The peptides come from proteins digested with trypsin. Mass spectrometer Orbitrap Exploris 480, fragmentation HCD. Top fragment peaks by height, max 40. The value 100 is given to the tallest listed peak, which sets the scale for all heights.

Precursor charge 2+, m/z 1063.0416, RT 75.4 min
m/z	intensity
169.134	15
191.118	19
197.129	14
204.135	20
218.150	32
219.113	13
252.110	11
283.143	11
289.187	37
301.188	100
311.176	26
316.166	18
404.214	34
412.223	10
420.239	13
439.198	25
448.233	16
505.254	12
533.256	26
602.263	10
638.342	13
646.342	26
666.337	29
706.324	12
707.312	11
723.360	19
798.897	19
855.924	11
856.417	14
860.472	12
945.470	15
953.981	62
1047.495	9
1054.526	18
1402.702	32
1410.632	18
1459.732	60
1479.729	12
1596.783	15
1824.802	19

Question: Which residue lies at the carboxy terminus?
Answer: Lysine, i.e. K.

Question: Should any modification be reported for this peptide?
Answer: No, there is none to report.

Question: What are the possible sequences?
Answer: AFPVNHGPTSQETLLEDAAK - 0.90

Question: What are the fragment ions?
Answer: y2+ at 218.150, y3+ at 289.187, y4+ at 404.214, y5+ at 533.256, y6+ at 646.342, y8+ at 860.472, y13+ at 1402.702, y14+ at 1459.732, y15+ at 1596.783, y15++ at 798.897, y16++ at 855.924, y18++ at 953.981, b2+ at 219.113, b3+ at 316.166, b6+ at 666.337, b7+ at 723.360, b14+ at 1479.729, b7-NH3+ at 706.324, a2+ at 191.118, a6+ at 638.342, parent-NH3++ at 1054.526, internal PV-CO at 169.134, internal PV at 197.129, internal NH at 252.110, internal PVNH at 448.233, internal PVNHG at 505.254